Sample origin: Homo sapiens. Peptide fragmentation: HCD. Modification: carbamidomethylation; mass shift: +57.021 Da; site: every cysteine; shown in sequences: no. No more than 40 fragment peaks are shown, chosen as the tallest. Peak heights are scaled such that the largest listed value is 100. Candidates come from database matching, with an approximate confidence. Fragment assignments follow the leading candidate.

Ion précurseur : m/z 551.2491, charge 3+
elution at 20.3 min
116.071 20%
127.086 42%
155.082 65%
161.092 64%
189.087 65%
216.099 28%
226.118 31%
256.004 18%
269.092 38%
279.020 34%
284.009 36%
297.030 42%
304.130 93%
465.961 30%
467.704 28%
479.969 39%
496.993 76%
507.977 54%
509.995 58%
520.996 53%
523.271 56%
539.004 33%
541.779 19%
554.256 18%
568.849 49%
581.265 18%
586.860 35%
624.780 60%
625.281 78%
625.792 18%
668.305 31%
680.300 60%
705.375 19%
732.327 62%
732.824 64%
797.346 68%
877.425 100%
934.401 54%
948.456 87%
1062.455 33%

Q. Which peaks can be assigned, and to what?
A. 554.26 = y4 | 668.31 = y5 +N | 797.35 = y6 +E | 934.40 = y7 +H | 467.70 = y7^2 | 1062.46 = y8 +Q | 581.27 = y9^2 +V | 624.78 = y10^2 +S | 732.33 = y12^2 +SQ | 189.09 = b2 +TS | 680.30 = y11-17^2 | 161.09 = a2 | 625.28 = y10^2 isotope | 732.82 = y12^2 isotope

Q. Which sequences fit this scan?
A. TSSQSVQHENTYRD
Posterior probability: 0.99

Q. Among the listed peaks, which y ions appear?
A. y4, y5, y6, y7, y8, y9, y10 and y12.

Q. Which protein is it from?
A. SREBP regulating gene protein (SPRING1, Q9H741), residues 175 to 188.

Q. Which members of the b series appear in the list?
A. b2.

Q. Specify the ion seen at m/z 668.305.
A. The ion at m/z 668.305 is y5, corresponding to the last 5 residues (NTYRD), charge 1+.